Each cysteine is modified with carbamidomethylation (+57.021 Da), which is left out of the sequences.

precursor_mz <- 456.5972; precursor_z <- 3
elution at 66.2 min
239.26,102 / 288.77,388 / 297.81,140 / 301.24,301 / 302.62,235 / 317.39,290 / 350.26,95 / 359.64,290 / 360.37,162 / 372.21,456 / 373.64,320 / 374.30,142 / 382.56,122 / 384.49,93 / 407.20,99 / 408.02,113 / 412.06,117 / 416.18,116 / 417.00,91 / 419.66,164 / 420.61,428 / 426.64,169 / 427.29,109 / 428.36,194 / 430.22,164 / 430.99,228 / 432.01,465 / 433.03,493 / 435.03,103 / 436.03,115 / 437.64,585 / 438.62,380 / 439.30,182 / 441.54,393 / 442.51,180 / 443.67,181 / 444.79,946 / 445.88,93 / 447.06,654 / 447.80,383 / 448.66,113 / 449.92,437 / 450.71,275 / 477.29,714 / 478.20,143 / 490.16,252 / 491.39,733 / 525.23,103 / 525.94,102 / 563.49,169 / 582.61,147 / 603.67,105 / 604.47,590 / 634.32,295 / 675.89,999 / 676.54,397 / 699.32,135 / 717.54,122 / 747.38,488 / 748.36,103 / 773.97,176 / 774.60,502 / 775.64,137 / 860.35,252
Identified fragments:
- b5(2+), 297.81
- y7(2+), 359.64
- y9(2+), 437.64
- b8(2+), 439.30
- y5, 491.39
- y11(2+), 563.49
- y6, 604.47
- y7, 717.54
- y8, 774.60
- y8 iso1, 775.64
Possible sequences:
1. QNDHVGIILAGPK(+6.02) | 0.99
Calculated mass: 1366.7664 Da
Explained intensity: 19%
Protein's organism: Saccharomyces cerevisiae

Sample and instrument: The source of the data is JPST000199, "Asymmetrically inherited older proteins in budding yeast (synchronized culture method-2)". This sample is of Saccharomyces cerevisiae origin. The study seeks yeast proteins whose older copies are preferentially retained by mother cells at division, which may contribute to replicative aging. Virgin G1 cells were grown through one synchronized cycle while newly synthesized proteins were labelled with stable-isotope amino acids; mother and daughter cells were then separated and their proteomes analysed in three datasets, each fractionated. Sample details: run type: fraction series; material: daughter cells; time: one synchronized cell cycle from virgin G1 cells; fraction: 15. Digestion enzyme: trypsin. Acquisition was done on LTQ Orbitrap. The fragment scans are low resolution (about ±0.5 m/z).